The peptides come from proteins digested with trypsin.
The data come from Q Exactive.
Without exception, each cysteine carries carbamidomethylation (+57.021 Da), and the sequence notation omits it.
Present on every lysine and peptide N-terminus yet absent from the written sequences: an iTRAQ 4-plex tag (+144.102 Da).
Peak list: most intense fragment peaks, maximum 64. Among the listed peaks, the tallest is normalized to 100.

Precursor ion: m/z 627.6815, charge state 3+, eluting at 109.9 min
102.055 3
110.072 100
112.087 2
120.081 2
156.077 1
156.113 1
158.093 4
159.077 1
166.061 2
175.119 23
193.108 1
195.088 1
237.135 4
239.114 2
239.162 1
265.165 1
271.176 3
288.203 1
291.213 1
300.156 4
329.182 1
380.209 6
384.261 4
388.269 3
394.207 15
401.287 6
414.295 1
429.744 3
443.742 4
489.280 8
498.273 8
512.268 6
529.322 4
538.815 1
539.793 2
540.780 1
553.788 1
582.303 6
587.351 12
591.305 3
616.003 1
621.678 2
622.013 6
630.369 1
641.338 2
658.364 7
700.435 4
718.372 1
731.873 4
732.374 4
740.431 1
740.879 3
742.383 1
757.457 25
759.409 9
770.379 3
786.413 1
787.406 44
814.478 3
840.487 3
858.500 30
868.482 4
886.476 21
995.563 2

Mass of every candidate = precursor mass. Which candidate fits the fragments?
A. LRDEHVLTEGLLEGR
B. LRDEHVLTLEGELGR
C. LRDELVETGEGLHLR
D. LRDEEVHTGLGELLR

Option D, LRDEEVHTGLGELLR.

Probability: 99%
Annotation:
m/z 110.07: imm. H
m/z 787.41: b5
m/z 858.50: y8
m/z 757.46: y7
m/z 175.12: y1
m/z 886.48: b6
m/z 394.21: b5++
m/z 587.35: y5
m/z 759.41: a5
m/z 489.28: y9-H2O++
m/z 658.36: b4
m/z 401.29: y3
m/z 512.27: b7++
m/z 582.30: b9-H2O++
m/z 237.14: int VH
m/z 700.44: y6
m/z 158.09: y1-NH3
m/z 300.16: int LGE
m/z 529.32: b3
m/z 443.74: b6++
m/z 732.37: b12-H2O++ 13C
m/z 731.87: b12-H2O++
m/z 384.26: y3-NH3
m/z 591.31: b9++
m/z 770.38: b5-NH3
m/z 271.18: y2-NH3
m/z 840.49: y8-H2O
m/z 740.88: b12++
m/z 102.06: imm. E
m/z 621.68: parent-H2O+++
m/z 641.34: b4-NH3
m/z 239.11: int HT
m/z 112.09: imm. R-NH3
m/z 995.56: y9
m/z 288.20: y2
m/z 553.79: b8-H2O++
m/z 414.30: b2
m/z 740.43: y7-NH3
m/z 329.18: int TGLG
m/z 265.17: b3++
m/z 630.37: a4
m/z 538.82: y10-H2O++
m/z 159.08: int TG